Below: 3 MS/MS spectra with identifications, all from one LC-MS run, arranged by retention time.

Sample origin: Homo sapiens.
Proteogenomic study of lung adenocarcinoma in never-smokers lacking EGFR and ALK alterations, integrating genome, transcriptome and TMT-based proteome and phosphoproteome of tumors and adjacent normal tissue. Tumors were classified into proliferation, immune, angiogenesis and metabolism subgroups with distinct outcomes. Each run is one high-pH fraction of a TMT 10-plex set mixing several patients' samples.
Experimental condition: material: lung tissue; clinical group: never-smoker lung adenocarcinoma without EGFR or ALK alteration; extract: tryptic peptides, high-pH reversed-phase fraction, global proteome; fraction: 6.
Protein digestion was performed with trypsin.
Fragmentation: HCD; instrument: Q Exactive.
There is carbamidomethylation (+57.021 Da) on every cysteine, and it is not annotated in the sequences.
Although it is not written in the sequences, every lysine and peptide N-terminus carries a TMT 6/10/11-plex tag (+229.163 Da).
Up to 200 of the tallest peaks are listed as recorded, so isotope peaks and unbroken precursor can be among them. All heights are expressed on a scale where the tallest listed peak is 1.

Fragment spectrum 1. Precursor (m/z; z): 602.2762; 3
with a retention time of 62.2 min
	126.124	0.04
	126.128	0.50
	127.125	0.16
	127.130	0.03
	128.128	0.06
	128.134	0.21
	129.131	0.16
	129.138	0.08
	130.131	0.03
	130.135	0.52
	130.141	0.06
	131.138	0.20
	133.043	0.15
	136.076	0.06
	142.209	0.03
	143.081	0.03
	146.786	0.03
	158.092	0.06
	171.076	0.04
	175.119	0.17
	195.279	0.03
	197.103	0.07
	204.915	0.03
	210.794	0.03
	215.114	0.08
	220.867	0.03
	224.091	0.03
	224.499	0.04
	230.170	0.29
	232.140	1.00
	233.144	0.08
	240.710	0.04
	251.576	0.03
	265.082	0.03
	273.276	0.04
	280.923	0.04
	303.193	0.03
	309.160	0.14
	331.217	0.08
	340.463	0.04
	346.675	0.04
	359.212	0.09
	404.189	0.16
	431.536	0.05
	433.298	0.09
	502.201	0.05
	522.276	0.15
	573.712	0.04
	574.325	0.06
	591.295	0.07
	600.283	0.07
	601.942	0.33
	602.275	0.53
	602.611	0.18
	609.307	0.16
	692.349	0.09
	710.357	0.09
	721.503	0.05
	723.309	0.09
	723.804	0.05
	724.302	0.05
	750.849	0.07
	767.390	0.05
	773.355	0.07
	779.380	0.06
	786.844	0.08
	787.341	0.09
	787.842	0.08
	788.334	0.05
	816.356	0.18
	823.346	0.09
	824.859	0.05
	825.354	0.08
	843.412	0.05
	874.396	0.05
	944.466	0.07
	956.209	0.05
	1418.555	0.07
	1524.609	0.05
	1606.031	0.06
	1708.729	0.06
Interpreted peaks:
175.119  y1+
232.140  y2+
404.189  y4+
309.160  y6++
723.309  y13++
359.212  b1+
522.276  b2+
609.307  b3+
710.357  b4+
786.844  b12++
158.092  y1-NH3+
215.114  y2-NH3+
600.283  y6-NH3+
816.356  y8-NH3+
591.295  b3-H2O+
692.349  b4-H2O+
331.217  a1+
601.942  parent+++
133.043  Imm-C(cam)
136.076  Imm-Y
230.170  whole tag
126.124  reporter ion
126.128  reporter ion
127.125  reporter ion
127.130  reporter ion
128.128  reporter ion
128.134  reporter ion
129.131  reporter ion
129.138  reporter ion
130.131  reporter ion
130.135  reporter ion
130.141  reporter ion
131.138  reporter ion
233.144  y2+ 13C
602.275  parent+++ 13C
602.611  parent+++ 13C2
787.341  b12++ 13C
787.842  b12++ 13C2
Peptide call: EYSTCTSEGRGDGR picked at isotope +1
ID confidence: high
Theoretical neutral mass: 1802.8056 Da; Cleavages seen: 8 of 13; Residues whose order the peaks leave open: C5-E8, G9-R10, G11-D12

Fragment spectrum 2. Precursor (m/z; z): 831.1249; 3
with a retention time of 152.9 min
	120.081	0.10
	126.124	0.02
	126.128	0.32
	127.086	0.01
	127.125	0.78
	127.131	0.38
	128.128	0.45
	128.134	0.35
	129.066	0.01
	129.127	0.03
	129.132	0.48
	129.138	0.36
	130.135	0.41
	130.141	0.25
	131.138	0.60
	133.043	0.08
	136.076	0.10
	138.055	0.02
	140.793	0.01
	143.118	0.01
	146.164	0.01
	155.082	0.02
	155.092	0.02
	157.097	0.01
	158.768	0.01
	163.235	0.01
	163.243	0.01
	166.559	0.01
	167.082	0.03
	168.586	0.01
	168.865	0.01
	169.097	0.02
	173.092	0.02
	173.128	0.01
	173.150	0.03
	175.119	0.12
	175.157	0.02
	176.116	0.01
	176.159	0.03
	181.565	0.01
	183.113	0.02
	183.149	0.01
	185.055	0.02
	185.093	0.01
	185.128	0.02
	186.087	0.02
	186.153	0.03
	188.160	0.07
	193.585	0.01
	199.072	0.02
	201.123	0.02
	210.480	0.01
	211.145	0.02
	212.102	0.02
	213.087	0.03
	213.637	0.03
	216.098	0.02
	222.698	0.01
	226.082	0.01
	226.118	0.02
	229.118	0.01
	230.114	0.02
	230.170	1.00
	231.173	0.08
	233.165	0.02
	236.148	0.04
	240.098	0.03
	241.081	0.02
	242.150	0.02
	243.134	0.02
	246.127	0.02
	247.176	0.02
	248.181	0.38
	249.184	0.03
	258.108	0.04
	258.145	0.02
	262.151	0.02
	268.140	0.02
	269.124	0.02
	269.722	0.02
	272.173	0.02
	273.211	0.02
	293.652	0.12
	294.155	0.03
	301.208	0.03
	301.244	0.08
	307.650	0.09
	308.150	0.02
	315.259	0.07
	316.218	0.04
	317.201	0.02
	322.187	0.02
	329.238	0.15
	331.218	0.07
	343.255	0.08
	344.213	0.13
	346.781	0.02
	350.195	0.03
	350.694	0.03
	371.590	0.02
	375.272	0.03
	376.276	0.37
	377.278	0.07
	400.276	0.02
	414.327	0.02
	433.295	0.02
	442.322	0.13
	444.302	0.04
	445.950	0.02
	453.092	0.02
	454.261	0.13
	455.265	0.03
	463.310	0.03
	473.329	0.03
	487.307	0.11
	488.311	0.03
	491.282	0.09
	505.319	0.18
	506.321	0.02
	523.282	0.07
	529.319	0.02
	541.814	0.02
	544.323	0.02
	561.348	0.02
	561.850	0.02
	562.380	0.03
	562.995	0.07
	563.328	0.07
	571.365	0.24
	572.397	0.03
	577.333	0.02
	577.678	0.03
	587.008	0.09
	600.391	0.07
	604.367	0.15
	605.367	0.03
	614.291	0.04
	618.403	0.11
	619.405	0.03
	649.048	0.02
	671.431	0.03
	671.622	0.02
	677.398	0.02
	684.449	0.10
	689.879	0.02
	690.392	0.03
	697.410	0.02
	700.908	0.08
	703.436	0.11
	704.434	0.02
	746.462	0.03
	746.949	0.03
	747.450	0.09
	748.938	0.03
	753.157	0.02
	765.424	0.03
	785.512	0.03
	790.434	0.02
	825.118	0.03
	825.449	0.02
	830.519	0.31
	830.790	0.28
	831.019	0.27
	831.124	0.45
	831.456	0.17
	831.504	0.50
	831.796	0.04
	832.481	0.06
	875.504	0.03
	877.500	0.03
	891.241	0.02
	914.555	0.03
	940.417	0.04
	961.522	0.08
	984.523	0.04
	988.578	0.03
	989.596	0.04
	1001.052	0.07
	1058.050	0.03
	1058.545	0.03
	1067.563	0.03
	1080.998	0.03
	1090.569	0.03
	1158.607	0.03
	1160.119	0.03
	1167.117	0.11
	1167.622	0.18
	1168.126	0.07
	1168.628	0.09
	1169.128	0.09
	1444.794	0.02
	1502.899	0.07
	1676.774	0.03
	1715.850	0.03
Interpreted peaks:
376.276  y1+
505.319  y2+
618.403  y3+
747.450  y4+
875.504  y5+
700.908  y9++
765.424  y10++
344.213  b1+
491.282  b2+
604.367  b3+
703.436  b4+
961.522  b6+
1090.569  b7+
1058.050  b15++
487.307  y2-H2O+
600.391  y3-H2O+
984.523  b14-H2O++
316.218  a1+
825.118  parent-NH3+++
830.790  parent+++
120.081  Imm-F
230.170  whole tag
126.124  reporter ion
126.128  reporter ion
127.125  reporter ion
127.131  reporter ion
128.128  reporter ion
128.134  reporter ion
129.127  reporter ion
129.132  reporter ion
129.138  reporter ion
130.135  reporter ion
130.141  reporter ion
131.138  reporter ion
231.173  whole tag 13C
377.278  y1+ 13C
488.311  y2-H2O+ 13C
506.321  y2+ 13C
605.367  b3+ 13C
619.405  y3+ 13C
704.434  b4+ 13C
825.449  parent-NH3+++ 13C
831.124  parent+++ 13C
831.456  parent+++ 13C2
831.796  parent+++ 13C3
1058.545  b15++ 13C
Peptide call: NFLVEEEQRQLQELEK picked at isotope +1
ID confidence: high
Theoretical neutral mass: 2489.3531 Da; Cleavages seen: 11 of 15; Residues whose order the peaks leave open: Q8-L11

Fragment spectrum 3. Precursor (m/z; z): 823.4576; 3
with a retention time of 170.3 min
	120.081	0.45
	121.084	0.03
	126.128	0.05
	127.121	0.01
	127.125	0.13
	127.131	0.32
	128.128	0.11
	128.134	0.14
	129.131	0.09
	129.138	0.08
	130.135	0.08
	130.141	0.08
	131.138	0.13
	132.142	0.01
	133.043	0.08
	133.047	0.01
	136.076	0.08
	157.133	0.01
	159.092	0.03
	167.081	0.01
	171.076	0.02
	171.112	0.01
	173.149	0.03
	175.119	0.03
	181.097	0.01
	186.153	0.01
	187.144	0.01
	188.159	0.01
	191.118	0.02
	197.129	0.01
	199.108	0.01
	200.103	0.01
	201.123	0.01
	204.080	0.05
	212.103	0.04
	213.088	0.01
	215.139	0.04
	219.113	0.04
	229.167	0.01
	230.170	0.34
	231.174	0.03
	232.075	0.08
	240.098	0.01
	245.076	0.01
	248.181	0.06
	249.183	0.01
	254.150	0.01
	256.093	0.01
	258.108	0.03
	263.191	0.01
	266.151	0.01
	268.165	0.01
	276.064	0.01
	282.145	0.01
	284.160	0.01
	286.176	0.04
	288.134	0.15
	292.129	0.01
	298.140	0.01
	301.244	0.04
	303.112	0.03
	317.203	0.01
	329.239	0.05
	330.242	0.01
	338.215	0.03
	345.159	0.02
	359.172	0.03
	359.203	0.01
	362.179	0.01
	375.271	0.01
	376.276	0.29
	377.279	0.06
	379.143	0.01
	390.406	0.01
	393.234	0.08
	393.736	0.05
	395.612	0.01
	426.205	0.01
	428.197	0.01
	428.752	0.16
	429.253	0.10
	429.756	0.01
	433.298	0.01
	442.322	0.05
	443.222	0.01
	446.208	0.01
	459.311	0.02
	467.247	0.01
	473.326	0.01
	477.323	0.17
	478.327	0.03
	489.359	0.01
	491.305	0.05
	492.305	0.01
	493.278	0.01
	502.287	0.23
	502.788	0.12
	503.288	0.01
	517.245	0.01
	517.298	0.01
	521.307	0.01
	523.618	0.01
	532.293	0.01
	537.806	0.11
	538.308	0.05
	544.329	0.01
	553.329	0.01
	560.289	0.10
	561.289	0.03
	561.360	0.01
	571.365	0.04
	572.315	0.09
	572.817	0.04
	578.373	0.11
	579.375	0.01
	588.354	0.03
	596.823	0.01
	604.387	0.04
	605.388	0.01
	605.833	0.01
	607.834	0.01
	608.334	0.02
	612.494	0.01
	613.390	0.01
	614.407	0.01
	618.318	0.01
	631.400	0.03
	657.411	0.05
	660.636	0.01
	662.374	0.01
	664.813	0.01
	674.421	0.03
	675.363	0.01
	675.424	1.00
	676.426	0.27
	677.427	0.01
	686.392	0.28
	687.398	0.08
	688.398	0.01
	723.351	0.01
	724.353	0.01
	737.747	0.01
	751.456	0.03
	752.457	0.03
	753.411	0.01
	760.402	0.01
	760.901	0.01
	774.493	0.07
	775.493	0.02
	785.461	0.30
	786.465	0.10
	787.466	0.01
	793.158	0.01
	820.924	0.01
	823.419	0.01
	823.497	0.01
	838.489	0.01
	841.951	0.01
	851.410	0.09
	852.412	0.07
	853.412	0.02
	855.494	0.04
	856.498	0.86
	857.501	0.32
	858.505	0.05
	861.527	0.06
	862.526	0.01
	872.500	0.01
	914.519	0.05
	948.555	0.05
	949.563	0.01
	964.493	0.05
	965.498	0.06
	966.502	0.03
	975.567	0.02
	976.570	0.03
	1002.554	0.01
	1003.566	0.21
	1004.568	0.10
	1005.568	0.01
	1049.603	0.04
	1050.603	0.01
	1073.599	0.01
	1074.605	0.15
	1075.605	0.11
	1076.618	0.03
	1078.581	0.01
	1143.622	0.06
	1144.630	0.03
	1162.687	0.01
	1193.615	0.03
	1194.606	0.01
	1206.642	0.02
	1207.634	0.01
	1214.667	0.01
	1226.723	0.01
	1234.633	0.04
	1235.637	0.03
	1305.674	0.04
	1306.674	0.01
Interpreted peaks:
376.276  y1+
477.323  y2+
578.373  y3+
675.424  y4+
338.215  y4++
774.493  y5+
861.527  y6+
948.555  y7+
1049.603  y8+
1162.687  y9+
841.951  y14++
329.239  b1+
442.322  b2+
571.365  b3+
686.392  b4+
785.461  b5+
856.498  b6+
1003.566  b7+
1074.605  b8+
1234.633  b9+
1305.674  b10+
459.311  y2-H2O+
657.411  y4-H2O+
838.489  b6-H2O+
301.244  a1+
975.567  a7+
1206.642  a9+
171.112  internal VA
181.097  internal PT-H2O
187.144  internal LT-CO
191.118  internal AF-CO
197.129  internal VP
199.108  internal PT
204.080  internal AC-CO
215.139  internal LT
219.113  internal AF
232.075  internal AC
245.076  internal ED
266.151  internal SVP-H2O
268.165  internal ALT-H2O
284.160  internal SVP
286.176  internal ALT
303.112  internal ACA
345.159  internal CAL
379.143  internal FAC
446.208  internal CALT
120.081  Imm-F
133.043  Imm-C(cam)
230.170  whole tag
126.128  reporter ion
127.121  reporter ion
127.125  reporter ion
127.131  reporter ion
128.128  reporter ion
128.134  reporter ion
129.131  reporter ion
129.138  reporter ion
130.135  reporter ion
130.141  reporter ion
131.138  reporter ion
121.084  Imm-F 13C
132.142  reporter ion 13C
231.174  whole tag 13C
330.242  b1+ 13C
377.279  y1+ 13C
478.327  y2+ 13C
579.375  y3+ 13C
676.426  y4+ 13C
677.427  y4+ 13C2
687.398  b4+ 13C
688.398  b4+ 13C2
775.493  y5+ 13C
786.465  b5+ 13C
787.466  b5+ 13C2
857.501  b6+ 13C
858.505  b6+ 13C2
862.526  y6+ 13C
949.563  y7+ 13C
976.570  a7+ 13C
1004.568  b7+ 13C
1005.568  b7+ 13C2
1050.603  y8+ 13C
1075.605  b8+ 13C
1076.618  b8+ 13C2
1235.637  b9+ 13C
1306.674  b10+ 13C
Peptide call: VIEDVAFACALTSSVPTTK picked at isotope +1
ID confidence: high
Theoretical neutral mass: 2466.3446 Da; Cleavages seen: 18 of 18; Residues whose order the peaks leave open: none